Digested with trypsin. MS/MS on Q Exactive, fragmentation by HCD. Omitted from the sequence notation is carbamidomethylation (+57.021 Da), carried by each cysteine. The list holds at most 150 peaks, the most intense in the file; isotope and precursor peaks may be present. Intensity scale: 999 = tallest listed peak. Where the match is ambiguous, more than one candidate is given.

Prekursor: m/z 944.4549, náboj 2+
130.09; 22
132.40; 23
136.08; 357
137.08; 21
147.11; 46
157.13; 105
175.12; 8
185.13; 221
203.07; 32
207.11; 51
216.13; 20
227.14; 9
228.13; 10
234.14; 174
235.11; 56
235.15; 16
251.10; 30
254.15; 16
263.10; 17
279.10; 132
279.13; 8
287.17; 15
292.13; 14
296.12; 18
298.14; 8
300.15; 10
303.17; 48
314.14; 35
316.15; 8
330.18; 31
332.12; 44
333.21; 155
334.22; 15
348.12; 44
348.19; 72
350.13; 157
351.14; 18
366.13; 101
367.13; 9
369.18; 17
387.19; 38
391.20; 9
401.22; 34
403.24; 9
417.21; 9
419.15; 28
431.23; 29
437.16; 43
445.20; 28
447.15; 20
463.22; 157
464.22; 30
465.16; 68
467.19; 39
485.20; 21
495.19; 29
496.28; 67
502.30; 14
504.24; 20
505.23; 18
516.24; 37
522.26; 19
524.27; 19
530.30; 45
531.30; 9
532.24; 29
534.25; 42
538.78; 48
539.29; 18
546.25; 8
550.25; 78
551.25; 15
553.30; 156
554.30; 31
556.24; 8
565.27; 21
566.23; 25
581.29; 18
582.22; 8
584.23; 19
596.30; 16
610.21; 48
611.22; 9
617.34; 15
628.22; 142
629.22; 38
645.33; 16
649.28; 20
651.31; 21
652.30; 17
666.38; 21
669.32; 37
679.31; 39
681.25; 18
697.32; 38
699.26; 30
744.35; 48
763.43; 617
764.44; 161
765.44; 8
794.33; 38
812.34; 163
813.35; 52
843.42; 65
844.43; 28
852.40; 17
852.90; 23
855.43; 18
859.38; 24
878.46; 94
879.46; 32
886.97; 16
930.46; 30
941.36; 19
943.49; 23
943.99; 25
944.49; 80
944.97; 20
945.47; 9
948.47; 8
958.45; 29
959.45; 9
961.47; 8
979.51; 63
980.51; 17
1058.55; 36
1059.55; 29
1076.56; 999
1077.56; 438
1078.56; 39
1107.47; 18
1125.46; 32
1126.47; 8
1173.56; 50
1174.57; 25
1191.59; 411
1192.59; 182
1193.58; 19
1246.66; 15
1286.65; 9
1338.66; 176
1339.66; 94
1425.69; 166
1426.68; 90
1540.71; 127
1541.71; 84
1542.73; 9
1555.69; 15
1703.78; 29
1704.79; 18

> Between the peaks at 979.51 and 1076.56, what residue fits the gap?
The spacing of 97.05 matches proline (P), whose residue mass is 97.05.

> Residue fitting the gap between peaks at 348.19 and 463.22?
Gap 115.03: aspartate (D), residue mass 115.03.

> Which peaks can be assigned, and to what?
147.11 [y(1) +K], 234.14 [y(2) +S], 333.21 [y(3) +V], 496.28 [y(4) +Y], 553.30 [y(5) +G], 666.38 [y(6) +L], 763.43 [y(7) +P], 878.46 [y(8) +D], 979.51 [y(9) +T], 1076.56 [y(10) +P], 538.78 [y(10)++], 1191.59 [y(11) +D], 596.30 [y(11)++], 1338.66 [y(12) +F], 1425.69 [y(13) +S], 1540.71 [y(14) +D], 1703.78 [y(15) +Y], 185.13 [b(2) +LA], 348.19 [b(3) +Y], 463.22 [b(4) +D], 550.25 [b(5) +S], 697.32 [b(6) +F], 812.34 [b(7) +D], 1125.46 [b(10) +PTD], 1555.69 [b(14)], 130.09 [y(1)-NH3], 216.13 [y(2)-H2O], 1058.55 [y(10)-H2O], 330.18 [b(3)-H2O], 445.20 [b(4)-H2O], 532.24 [b(5)-H2O], 679.31 [b(6)-H2O], 794.33 [b(7)-H2O], 157.13 [a(2)], 522.26 [a(5)], 669.32 [a(6)], 203.07 [internal DS], 207.11 [internal AY-CO], 235.11 [internal AY], 251.10 [internal YD-CO], 263.10 [internal FD], 279.10 [internal YD], 296.12 [internal DPT-H2O], 314.14 [internal DPT], 348.12 [internal YDS-H2O], 350.13 [internal AYD], 366.13 [internal YDS], 431.23 [internal PLGY], 437.16 [internal AYDS], 465.16 [internal DSFD], 524.27 [internal PTDPL], 530.30 [internal PLGYV], 136.08 [imm Y], 137.08 [imm Y isotope], 235.15 [y(2) isotope], 334.22 [y(3) isotope], 351.14 [internal AYD isotope], 367.13 [internal YDS isotope], 464.22 [b(4) isotope], 531.30 [internal PLGYV isotope], 539.29 [y(10)++ isotope], 551.25 [b(5) isotope], 554.30 [y(5) isotope], 764.44 [y(7) isotope], 765.44 [y(7) 2nd isotope], 813.35 [b(7) isotope], 879.46 [y(8) isotope], 980.51 [y(9) isotope], 1059.55 [y(10)-H2O isotope], 1077.56 [y(10) isotope], 1078.56 [y(10) 2nd isotope], 1126.47 [b(10) isotope], 1192.59 [y(11) isotope], 1339.66 [y(12) isotope], 1426.68 [y(13) isotope], 1541.71 [y(14) isotope], 1542.73 [y(14) 2nd isotope], 1704.79 [y(15) isotope]

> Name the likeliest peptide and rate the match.
LAYDSFDPTDPLGYVSK
Est. probability: 0.99
Alternative assignments: -

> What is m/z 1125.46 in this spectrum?
m/z 1125.46 corresponds to b(10), i.e. the first 10 residues (LAYDSFDPTD), charge 1+.

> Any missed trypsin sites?
No missed sites.

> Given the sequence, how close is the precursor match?
The computed m/z is 944.4542; the error is therefore +0.8 ppm.

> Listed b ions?
b2, b3, b4, b5, b6, b7, b10 and b14.